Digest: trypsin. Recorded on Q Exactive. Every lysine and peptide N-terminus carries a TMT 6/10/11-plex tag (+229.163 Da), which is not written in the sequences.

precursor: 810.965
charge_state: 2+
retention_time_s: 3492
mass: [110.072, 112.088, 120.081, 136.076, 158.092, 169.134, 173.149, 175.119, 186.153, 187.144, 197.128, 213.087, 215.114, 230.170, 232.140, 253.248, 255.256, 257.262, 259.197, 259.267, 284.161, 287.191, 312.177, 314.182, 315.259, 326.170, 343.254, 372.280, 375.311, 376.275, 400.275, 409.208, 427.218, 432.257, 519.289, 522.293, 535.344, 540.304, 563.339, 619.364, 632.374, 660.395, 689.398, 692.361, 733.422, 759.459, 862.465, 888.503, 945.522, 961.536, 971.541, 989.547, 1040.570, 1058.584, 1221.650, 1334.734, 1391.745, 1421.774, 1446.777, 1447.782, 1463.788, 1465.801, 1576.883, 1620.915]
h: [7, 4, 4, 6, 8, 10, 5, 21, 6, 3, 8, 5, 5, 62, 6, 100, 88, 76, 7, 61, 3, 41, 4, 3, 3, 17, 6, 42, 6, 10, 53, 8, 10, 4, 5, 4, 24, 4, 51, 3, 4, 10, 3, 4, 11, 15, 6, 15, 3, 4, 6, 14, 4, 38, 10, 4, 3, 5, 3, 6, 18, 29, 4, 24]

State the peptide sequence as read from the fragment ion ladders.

Precursor record: m/z 810.965 | charge 2+ | neutral mass 1619.915 Da.

y ions: C-terminus first, starting mass water plus a proton (19.018):
y1 175.119: +156.101 = R
y2 232.140: +57.021 = G
y4 432.257: +200.117 = tentatively L/I + S, or T + V, order unknown
y5 519.289: +87.032 = S
y6 632.374: +113.085 = L/I
y7 733.422: +101.048 = T
y8 862.465: +129.043 = E
y9 961.536: +99.071 = V
y10 1058.584: +97.048 = P
y11 1221.650: +163.066 = Y
y12 1334.734: +113.084 = L/I
From the final y ion to the whole peptide (MH+): 286.19 = G with the terminal +229.16

b series, reading in from the N-terminus, initial value a proton (1.007):
b1 287.191: +286.184 = G with the terminal +229.16
b2 400.275: +113.084 = L/I
b3 563.339: +163.064 = Y
b4 660.395: +97.056 = P
b5 759.459: +99.064 = V
b6 888.503: +129.044 = E
b7 989.547: +101.044 = T

Combined: GLYPVETLS<200.117>GR. These steps give only the mass of each gap. Each L may be isoleucine.

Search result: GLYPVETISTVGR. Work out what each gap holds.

TV accounts for the 200.117 gap (calc. 200.116).
Calculated mass 1619.909 Da; observed 1619.915 Da.

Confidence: confident, 99%
Explained peaks:
Imm-R-NH3 112.088
Imm-Y 136.076
y1-NH3 158.092
internal PV-CO 169.134
y1 175.119
internal PV 197.128
y2-NH3 215.114
tag ion 230.170
y2 232.140
a1 259.197
b1 287.191
y3-NH3 314.182
internal PVE 326.170
a2 372.280
b2 400.275
internal PVET 427.218
y4 432.257
y5 519.289
a3 535.344
internal PVETI 540.304
b3 563.339
y6 632.374
b4 660.395
y7 733.422
b5 759.459
y8 862.465
b6 888.503
y9 961.536
b7-H2O 971.541
b7 989.547
y10-H2O 1040.570
y10 1058.584
y11 1221.650
y12 1334.734
prec 1620.915